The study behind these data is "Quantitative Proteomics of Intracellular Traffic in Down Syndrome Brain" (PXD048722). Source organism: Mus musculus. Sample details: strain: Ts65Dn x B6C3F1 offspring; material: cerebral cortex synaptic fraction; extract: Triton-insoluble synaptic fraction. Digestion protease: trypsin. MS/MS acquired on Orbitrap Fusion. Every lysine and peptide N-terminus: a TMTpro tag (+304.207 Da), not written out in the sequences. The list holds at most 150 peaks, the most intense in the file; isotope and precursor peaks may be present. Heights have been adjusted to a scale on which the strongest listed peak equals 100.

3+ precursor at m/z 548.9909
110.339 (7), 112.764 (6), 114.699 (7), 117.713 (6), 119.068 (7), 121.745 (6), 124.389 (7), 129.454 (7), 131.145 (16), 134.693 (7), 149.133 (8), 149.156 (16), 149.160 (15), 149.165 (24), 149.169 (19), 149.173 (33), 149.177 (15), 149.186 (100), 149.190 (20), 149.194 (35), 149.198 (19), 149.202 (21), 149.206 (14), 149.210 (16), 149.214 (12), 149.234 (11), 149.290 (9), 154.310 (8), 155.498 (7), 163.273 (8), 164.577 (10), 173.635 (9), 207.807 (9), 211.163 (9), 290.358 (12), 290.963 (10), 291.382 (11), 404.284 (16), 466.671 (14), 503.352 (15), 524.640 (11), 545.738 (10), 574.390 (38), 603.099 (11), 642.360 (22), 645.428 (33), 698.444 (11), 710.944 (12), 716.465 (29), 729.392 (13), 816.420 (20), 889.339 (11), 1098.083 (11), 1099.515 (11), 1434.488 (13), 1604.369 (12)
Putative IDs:
1. VVAAALSSPVEAAR, 99%
Mods: only the fixed ones
Monoisotopic mass: 1643.9531 Da
Error: -1.4 ppm
Explained intensity: 23%
Bond coverage: 8 of 13
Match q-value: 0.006
Annotation: tag reporter (131.145), b1 (404.284), b2 (503.352), b3 (574.390), y6 (642.360), b4 (645.428), b5 (716.465), y7 (729.392), y8 (816.420)